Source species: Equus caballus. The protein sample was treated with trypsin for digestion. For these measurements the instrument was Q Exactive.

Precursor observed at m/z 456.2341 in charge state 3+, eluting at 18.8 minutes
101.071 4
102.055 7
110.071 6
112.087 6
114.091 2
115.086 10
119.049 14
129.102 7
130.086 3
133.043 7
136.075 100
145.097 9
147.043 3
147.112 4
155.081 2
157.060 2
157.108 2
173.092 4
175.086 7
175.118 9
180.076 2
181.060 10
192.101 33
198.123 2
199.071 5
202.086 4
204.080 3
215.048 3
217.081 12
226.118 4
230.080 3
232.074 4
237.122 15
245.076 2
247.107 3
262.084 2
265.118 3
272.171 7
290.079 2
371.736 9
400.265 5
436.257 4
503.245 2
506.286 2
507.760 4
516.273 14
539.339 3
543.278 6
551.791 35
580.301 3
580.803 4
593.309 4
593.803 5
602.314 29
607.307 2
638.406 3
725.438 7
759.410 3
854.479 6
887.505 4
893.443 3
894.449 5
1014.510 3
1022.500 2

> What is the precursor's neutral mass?
Applying (m/z − 1.00728) × 3 yields 1365.680 Da.

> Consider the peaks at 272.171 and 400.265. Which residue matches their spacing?
The spacing of 128.094 matches lysine (K), whose residue mass is 128.095.

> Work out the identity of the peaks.
y1 +R	175.118
y2 +P	272.171
y3 +K	400.265
y6^2 +SVR	371.736
y7^2 +E	436.257
y8^2 +C[Carbamidomethyl]	516.273
y9^2 +A	551.791
y10^2 +T	602.314
b2 +YT	265.118
y1-H2O	157.108
y4-NH3	539.339
y5-NH3	638.406
y6-NH3	725.438
y7-NH3	854.479
y8-NH3	1014.510
y8-NH3^2	507.760
y9-NH3^2	543.278
y10-H2O^2	593.309
y10-NH3^2	593.803
b2-H2O	247.107
a2	237.122
int. TA-CO	145.097
int. TA-H2O	155.081
int. TA	173.092
int. ES-H2O	199.071
int. AC[Carbamidomethyl]-CO	204.080
int. ES	217.081
int. AC[Carbamidomethyl]	232.074
int. C[Carbamidomethyl]E-CO	262.084
int. C[Carbamidomethyl]E	290.079
immonium E	102.055
immonium R-NH3	112.087
immonium C(cam)	133.043
immonium Y	136.075

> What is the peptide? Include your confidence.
{"YTAC[Carbamidomethyl]ESVRKPR": 0.99}

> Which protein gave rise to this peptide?
Prothrombin (F2, F7BFJ1), residues 88 to 98.